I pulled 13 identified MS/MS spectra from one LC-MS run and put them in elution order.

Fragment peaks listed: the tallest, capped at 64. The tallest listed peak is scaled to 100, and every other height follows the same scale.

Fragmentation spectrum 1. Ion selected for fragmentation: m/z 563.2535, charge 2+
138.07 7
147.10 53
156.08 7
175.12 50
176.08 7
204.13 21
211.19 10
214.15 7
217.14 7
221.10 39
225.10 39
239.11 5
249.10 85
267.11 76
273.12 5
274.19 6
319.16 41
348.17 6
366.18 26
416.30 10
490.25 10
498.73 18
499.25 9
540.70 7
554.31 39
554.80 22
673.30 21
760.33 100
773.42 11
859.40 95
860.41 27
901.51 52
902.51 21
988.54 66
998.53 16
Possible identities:
1) EHVSGYYDR (confidence 99%)
Peak annotations: 760.33: y6; 859.40: y7; 249.10: b2-H2O; 267.11: b2; 175.12: y1; 366.18: b3; 673.30: b6; 498.73: y8 2+; 348.17: b3-H2O; 239.11: a2; 273.12: y2-NH3

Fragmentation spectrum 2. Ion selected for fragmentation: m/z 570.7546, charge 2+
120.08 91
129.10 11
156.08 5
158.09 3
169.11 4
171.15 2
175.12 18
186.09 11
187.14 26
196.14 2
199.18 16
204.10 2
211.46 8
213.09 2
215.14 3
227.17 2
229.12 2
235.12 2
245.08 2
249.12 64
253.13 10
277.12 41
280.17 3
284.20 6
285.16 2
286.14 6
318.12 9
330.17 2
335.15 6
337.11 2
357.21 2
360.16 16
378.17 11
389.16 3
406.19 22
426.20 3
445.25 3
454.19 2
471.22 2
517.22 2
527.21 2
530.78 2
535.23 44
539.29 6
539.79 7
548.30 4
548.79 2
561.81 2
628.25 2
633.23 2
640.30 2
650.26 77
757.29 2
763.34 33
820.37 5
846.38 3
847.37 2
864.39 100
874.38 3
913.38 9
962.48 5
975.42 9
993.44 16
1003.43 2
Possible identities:
1) FETIDEAC(+57.02)R (confidence 99%)
Peak annotations: 864.39: y7; 120.08: immonium F; 650.26: y5; 249.12: a2; 535.23: y4; 277.12: b2; 763.34: y6; 406.19: y3; 175.12: y1; 360.16: b3-H2O; 993.44: y8; 378.17: b3; 318.12: y2-NH3; 975.42: y8-H2O; 335.15: y2; 158.09: y1-NH3; 389.16: y3-NH3; 215.14: int TI; 846.38: y7-H2O; 633.23: y5-NH3; 245.08: int DE; 847.37: y7-NH3; 517.22: y4-H2O; 330.17: int TID

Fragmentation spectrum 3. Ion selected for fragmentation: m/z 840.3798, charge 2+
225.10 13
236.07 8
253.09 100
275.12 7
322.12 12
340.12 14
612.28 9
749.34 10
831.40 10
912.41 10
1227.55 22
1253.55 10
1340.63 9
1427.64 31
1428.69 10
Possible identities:
1) DHSIDTVYHC(+57.02)AAYK (confidence 90%)
Peak annotations: 253.09: b2; 1427.64: y12; 1227.55: y10; 340.12: b3; 225.10: a2; 322.12: b3-H2O; 912.41: y7; 749.34: y6; 1340.63: y11; 612.28: y5

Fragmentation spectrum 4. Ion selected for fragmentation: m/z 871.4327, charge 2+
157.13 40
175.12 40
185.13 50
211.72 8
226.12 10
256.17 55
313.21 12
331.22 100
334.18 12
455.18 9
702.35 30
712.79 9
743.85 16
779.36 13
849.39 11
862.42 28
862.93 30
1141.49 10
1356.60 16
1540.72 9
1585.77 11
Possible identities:
1) AIALSQEYEYAGDRR (confidence 90%)
Peak annotations: 331.22: y2; 256.17: b3; 185.13: b2; 175.12: y1; 157.13: a2; 862.42: p-H2O 2+; 743.85: y12 2+; 779.36: y13 2+; 313.21: y2-H2O; 849.39: y7-NH3; 1141.49: y9-NH3

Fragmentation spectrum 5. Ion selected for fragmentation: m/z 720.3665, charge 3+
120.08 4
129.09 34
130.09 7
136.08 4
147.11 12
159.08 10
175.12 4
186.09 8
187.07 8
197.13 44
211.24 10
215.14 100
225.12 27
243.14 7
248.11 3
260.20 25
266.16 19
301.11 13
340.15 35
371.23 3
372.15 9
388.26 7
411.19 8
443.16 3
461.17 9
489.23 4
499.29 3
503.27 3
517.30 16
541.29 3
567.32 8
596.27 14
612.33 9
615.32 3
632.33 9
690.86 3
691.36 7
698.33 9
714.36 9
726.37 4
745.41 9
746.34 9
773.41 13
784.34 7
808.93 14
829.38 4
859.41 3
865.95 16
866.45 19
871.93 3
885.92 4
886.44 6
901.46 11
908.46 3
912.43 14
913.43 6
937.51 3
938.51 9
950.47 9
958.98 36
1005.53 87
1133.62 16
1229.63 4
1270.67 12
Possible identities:
1) EIDANAFQHKPYLDEQIK (confidence 99%)
Peak annotations: 215.14: a2; 1005.53: y8; 958.98: y16 2+; 340.15: b3-H2O; 225.12: b2-H2O; 260.20: y2; 866.45: y14 2+ isotope; 266.16: int HK; 517.30: y4; 1133.62: y9; 865.95: y14 2+; 596.27: b6-H2O; 808.93: y13 2+; 773.41: y12 2+; 301.11: int DAN; 147.11: y1; 1270.67: y10; 901.46: y15 2+; 159.08: int DA-CO; 745.41: y6; 372.15: int DANA; 632.33: y5; 714.36: p-H2O 3+; 411.19: b4-H2O; 186.09: int AN; 567.32: y9 2+; 187.07: int DA; 130.09: y1-NH3; 691.36: y11-NH3 2+; 243.14: b2; 388.26: y3; 136.08: immonium Y; 489.23: int PYLD; 120.08: immonium F; 690.86: y11-H2O 2+; 371.23: y3-NH3; 499.29: y4-H2O; 503.27: y8 2+; 541.29: int FQHK

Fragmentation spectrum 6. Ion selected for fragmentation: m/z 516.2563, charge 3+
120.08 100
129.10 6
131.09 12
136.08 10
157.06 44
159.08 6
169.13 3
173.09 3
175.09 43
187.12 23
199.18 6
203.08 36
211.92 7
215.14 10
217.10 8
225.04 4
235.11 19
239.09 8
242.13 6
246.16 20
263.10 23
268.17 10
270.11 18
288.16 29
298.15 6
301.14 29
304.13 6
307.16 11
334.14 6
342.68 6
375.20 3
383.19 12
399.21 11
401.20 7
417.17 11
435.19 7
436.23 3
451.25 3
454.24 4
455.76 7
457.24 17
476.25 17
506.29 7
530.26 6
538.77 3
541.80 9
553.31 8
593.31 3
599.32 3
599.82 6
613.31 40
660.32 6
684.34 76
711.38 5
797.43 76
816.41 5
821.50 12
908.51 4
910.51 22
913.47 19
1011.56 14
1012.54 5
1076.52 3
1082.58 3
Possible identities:
1) SDFDATIIAHTEAR (confidence 98%)
Peak annotations: 120.08: immonium F; 684.34: y6; 797.43: y7; 613.31: y5; 263.10: int DF; 910.51: y8; 246.16: y2; 235.11: int DF-CO; 476.25: y4; 1011.56: y9; 307.16: y5 2+; 215.14: int TI; 541.80: y10 2+; 455.76: y8 2+; 401.20: int DATI; 506.29: y9 2+; 435.19: int FDAT; 334.14: int FDA; 298.15: y5-H2O 2+; 342.68: y6 2+; 599.32: y11 2+; 173.09: int AT; 375.20: y3

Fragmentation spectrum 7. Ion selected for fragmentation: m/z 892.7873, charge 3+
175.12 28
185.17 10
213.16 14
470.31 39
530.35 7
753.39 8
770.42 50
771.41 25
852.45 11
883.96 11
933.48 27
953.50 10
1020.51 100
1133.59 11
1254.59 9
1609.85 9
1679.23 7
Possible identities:
1) IVVGEADSVTIESDQISYGNEPVVR (confidence 90%)
Peak annotations: 1020.51: y9; 770.42: y7; 470.31: y4; 175.12: y1; 933.48: y8; 213.16: b2; 1133.59: y10; 852.45: b9-H2O; 185.17: a2

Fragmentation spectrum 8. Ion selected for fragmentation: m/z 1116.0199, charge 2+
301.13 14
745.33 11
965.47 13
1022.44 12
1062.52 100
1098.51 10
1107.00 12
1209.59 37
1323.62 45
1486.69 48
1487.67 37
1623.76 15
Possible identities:
1) ESFMLHYNFPPYSVGETGR (confidence 90%)
Peak annotations: 1062.52: y10; 1486.69: y13; 1323.62: y12; 1209.59: y11; 1623.76: y14; 301.13: int HY; 965.47: y9; 1107.00: p-H2O 2+; 1022.44: b8; 745.33: b6

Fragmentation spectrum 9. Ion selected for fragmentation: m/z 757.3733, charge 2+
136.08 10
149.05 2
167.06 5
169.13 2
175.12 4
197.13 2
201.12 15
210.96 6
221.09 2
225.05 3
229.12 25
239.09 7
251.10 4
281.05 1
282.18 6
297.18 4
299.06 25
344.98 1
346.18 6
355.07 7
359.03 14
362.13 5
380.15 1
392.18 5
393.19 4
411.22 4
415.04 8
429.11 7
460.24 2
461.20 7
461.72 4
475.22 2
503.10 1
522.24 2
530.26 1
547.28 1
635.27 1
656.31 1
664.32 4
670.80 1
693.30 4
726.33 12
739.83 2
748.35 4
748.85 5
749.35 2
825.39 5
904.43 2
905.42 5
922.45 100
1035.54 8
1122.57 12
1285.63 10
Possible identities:
1) VEYSLPVGFEMSR (confidence 99%)
Peak annotations: 922.45: y8; 229.12: b2; 201.12: a2; 1122.57: y10; 726.33: y6; 136.08: immonium Y; 1285.63: y11; 1035.54: y9; 461.20: b4-H2O; 748.85: p-NH3 2+; 825.39: y7; 362.13: int EYS-H2O; 392.18: b3; 905.42: y8-NH3; 461.72: y8 2+; 393.19: y3; 175.12: y1; 251.10: int YS; 197.13: int PV; 904.43: y8-H2O; 169.13: int PV-CO; 522.24: y4; 530.26: int PVGFE; 380.15: int EYS

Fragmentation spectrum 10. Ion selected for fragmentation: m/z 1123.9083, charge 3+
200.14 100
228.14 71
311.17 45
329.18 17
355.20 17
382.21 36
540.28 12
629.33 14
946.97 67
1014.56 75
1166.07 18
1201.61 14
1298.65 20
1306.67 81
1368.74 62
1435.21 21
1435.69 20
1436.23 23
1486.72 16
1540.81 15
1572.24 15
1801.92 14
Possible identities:
1) NITATGAEPLASTDNLNFGNPEKPEIMGQLVK (confidence 90%)
Peak annotations: 200.14: a2; 1306.67: y24 2+; 1014.56: y9; 228.14: b2; 1368.74: y12; 311.17: b3-H2O; 382.21: b4-H2O; 1435.21: y27 2+; 1166.07: y21 2+; 355.20: int PEK; 329.18: b3; 629.33: b7; 1201.61: y22 2+; 540.28: b6-H2O

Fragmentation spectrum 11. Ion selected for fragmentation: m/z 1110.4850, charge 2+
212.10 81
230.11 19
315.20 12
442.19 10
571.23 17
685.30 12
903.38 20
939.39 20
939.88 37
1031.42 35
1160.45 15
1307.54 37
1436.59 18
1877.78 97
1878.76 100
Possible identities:
1) ASALPSEQEFEQSMSYMER (confidence 90%)
Peak annotations: 1877.78: y15; 212.10: b3-H2O; 1307.54: y10; 939.88: y15 2+ isotope; 1031.42: y8; 939.39: y15 2+; 903.38: y7; 230.11: b3; 1436.59: y11; 571.23: int PSEQE; 1160.45: y9; 685.30: y5; 442.19: int PSEQ

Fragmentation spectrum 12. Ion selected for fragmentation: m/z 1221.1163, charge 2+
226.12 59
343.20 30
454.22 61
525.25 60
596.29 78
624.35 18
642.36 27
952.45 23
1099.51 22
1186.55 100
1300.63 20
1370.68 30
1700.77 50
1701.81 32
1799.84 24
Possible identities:
1) ATAVWLVDNTALSFDQIAAFC(+57.02)K (confidence 90%)
Peak annotations: 1186.55: y10; 596.29: y5; 454.22: y3; 525.25: y4; 226.12: b3-H2O; 1700.77: y15; 343.20: b4; 1370.68: y12; 642.36: b6; 1799.84: y16; 952.45: y8; 1099.51: y9; 624.35: b6-H2O

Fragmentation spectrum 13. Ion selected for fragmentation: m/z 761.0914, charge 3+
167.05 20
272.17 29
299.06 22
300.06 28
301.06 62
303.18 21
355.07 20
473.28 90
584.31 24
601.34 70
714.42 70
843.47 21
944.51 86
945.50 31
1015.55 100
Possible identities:
1) GLQELNVALGGTLATEIQGLAGR (confidence 90%)
Peak annotations: 1015.55: y10; 473.28: y5; 944.51: y9; 714.42: y7; 601.34: y6; 584.31: y6-NH3; 303.18: y3; 843.47: y8

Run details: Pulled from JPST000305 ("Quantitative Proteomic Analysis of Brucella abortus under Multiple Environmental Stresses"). Species: Brucella abortus. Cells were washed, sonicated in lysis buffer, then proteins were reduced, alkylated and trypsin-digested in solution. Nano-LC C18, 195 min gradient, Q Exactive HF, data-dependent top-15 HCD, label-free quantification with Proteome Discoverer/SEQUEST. The sample: strain: 104-M; material: cells. Peptides were produced with trypsin as the protease.